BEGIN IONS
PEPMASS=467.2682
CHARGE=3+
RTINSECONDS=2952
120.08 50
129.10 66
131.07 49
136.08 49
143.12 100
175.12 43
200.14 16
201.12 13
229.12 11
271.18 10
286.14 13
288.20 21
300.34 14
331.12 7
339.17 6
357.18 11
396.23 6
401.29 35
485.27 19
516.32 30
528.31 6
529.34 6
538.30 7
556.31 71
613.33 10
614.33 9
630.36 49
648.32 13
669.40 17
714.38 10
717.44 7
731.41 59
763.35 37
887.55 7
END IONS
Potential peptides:
* KAVDAAITNDLLR (confident, 99%)
PTMs: none; Molecular formula: C60H106N18O20; Precursor mass error: -0.2 ppm; Matched intensity: 52%; Bonds covered: 9 of 12; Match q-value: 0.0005; From protein: AP2 domain transcription factor AP2-I (PF3D7_1007700, Q8IJW6); Species: Plasmodium falciparum; Stretches of unproven order: K1-A2, V3-A5
Ion assignments: {"175.12": "y1+", "200.14": "b2+", "201.12": "internal-DL-CO", "229.12": "internal-DL", "271.18": "y2-NH3+", "286.14": "internal-AVD", "288.20": "y2+", "331.12": "internal-TND", "357.18": "internal-AVDA", "396.23": "b4-H2O+", "401.29": "y3+", "485.27": "b5+", "516.32": "y4+", "528.31": "a6+", "538.30": "b6-H2O+", "556.31": "b6+", "630.36": "y5+", "669.40": "b7+", "714.38": "y6-NH3+", "731.41": "y6+"}

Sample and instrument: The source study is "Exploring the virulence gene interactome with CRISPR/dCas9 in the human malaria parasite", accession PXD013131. Sampled organism(s): Plasmodium falciparum 3D7. Experimental condition: strain: 3D7. Digestion protease: trypsin. Spectra were acquired by HCD fragmentation; the instrument was Q Exactive HF-X.